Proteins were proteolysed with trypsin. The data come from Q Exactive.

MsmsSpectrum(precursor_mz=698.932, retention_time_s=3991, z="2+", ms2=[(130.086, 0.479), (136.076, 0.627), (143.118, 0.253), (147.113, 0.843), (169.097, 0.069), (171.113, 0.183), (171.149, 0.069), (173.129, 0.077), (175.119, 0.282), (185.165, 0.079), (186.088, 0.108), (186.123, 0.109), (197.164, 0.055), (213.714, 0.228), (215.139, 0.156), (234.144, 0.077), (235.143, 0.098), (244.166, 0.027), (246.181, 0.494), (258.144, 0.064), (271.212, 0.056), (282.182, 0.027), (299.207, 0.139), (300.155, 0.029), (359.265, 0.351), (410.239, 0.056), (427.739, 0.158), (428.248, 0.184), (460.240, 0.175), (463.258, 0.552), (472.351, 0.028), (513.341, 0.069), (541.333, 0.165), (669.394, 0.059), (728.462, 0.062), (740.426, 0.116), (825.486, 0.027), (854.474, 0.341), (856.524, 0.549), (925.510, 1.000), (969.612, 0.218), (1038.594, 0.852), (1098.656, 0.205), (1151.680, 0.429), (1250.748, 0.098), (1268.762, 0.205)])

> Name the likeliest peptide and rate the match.
KGIELGAANALLVK
Estimated confidence: 0.99
Other possibilities: none

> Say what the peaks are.
130.09 y1-NH3, 143.12 internal GI-CO, 147.11 y1, 169.10 b2-NH3, 171.11 internal GI, 186.09 internal AN, 186.12 b2, 246.18 y2, 271.21 a3, 282.18 b3-NH3, 299.21 b3, 300.16 internal GIE, 359.27 y3, 410.24 b4-H2O, 427.74 b9++, 428.25 b4, 463.26 b10++, 472.35 y4, 513.34 a5, 541.33 b5, 669.39 b7, 728.46 y7, 740.43 b8, 854.47 b9, 856.52 y9, 925.51 b10, 969.61 y10, 1038.59 b11, 1098.66 y11, 1151.68 b12, 1250.75 b13, 1268.76 y13

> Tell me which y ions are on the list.
y1, y2, y3, y4, y7, y9, y10, y11 and y13.

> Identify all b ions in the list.
b2, b3, b4, b5, b7, b8, b9, b10, b11, b12 and b13.